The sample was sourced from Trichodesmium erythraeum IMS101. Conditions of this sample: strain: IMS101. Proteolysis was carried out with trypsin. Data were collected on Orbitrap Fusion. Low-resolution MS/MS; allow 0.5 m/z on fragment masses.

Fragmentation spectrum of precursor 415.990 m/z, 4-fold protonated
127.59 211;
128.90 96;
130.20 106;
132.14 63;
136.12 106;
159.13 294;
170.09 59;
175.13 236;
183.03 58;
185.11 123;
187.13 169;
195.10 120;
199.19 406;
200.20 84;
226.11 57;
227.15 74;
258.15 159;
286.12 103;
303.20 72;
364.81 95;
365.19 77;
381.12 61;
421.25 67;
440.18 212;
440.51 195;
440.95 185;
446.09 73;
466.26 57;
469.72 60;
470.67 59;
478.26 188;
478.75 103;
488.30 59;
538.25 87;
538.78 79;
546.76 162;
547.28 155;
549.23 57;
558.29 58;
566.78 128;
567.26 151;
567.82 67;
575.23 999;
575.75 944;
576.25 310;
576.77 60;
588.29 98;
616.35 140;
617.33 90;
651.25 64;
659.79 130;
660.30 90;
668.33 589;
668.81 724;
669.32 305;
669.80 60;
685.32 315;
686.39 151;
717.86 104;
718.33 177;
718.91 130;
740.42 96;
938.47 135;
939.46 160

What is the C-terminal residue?
Arginine, R.

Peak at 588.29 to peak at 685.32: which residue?
With a residue mass of 97.05, proline (P) matches the gap of 97.03.

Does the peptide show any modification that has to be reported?
Negative.

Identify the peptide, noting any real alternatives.
LIVWGHNRPTAIQR
Chance of being right: 99%

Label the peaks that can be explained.
575.23 y10++, 668.81 y11++, 199.19 a2, 685.32 y6, 159.13 Imm-W, 175.13 y1, 478.26 y8++, 718.33 y12++, 546.76 y9++, 686.39 y6 iso1, 286.12 y2-NH3, 588.29 y5, 227.15 b2, 446.09 y11+++, 303.20 y2, 421.25 y7++